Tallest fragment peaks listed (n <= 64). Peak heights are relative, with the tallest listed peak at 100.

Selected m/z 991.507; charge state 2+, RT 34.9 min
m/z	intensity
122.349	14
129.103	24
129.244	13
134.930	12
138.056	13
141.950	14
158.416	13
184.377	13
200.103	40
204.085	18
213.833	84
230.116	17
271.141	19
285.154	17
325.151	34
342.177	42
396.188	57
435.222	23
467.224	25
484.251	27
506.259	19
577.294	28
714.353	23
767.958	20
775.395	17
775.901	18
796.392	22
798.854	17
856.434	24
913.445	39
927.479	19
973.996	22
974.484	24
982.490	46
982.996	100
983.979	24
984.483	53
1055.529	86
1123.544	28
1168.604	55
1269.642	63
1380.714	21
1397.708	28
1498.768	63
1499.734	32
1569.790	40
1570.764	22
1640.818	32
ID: QAAAAATQTIAAAQHAASSNK - confident, 99%
Molecular formula: C81H136N28O30
Intensity explained: 72%
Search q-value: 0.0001
Protein match: Talin-1 isoform X1 (tln1, A0A8M2B1K5)
Protein positions: 942-962
Organism: Danio rerio
Fragment ions:
435.222 y4
506.259 y5
577.294 y6
714.353 y7
913.445 y9
984.483 y10
1055.529 y11
1168.604 y12
1269.642 y13
1397.708 y14
1498.768 y15
1569.790 y16
1640.818 y17
856.434 y18++
200.103 b2
271.141 b3
342.177 b4
484.251 b6
927.479 b10
129.103 y1-H2O
1380.714 y14-NH3
325.151 b4-NH3
396.188 b5-NH3
467.224 b6-NH3
796.392 b9-H2O
982.490 p-H2O++
982.996 p-NH3++
230.116 internal-TQ
285.154 internal-AAAA

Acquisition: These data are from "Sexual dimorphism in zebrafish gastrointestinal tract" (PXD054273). Origin (species): Danio rerio. Sample details: material: gastrointestinal tract. The proteins had been digested by trypsin. Fragmentation: HCD; instrument: Q Exactive HF.